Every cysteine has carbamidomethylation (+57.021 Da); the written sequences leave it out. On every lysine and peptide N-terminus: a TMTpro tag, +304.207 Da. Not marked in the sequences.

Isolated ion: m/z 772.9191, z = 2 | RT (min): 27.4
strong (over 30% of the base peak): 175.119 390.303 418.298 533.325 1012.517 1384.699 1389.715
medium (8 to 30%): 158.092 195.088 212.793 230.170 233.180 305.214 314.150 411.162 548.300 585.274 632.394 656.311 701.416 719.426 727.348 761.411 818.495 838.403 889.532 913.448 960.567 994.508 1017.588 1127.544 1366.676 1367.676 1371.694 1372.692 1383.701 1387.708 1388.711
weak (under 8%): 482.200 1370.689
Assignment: IDVSVAAGHTDR (99%)
Elemental formula: C59[13C]7H110N18[15N]2O22
Theoretical neutral mass: 1543.8279 Da
Mass error: -2.8 ppm
Explained intensity: 61%
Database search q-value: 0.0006
Organism: Rattus norvegicus
Measured neutral mass: 1543.824 Da
Order not shown by the fragments: H9-D11
Fragment assignments: 175.119 (y1) | 585.274 (y5) | 656.311 (y6) | 727.348 (y7) | 913.448 (y9) | 1012.517 (y10) | 1127.544 (y11) | 418.298 (b1) | 533.325 (b2) | 632.394 (b3) | 719.426 (b4) | 818.495 (b5) | 889.532 (b6) | 960.567 (b7) | 1017.588 (b8) | 158.092 (y1-NH3) | 994.508 (y10-H2O) | 701.416 (b4-H2O) | 390.303 (a1) | 195.088 (internal-GH) | 411.162 (internal-GHTD) | 305.214 (cleaved tag)

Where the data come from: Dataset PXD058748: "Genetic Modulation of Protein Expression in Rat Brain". The origin of the sample is Rattus norvegicus. The sample: material: whole brain. Protease: trypsin. How were the spectra acquired? On Orbitrap Fusion, using HCD.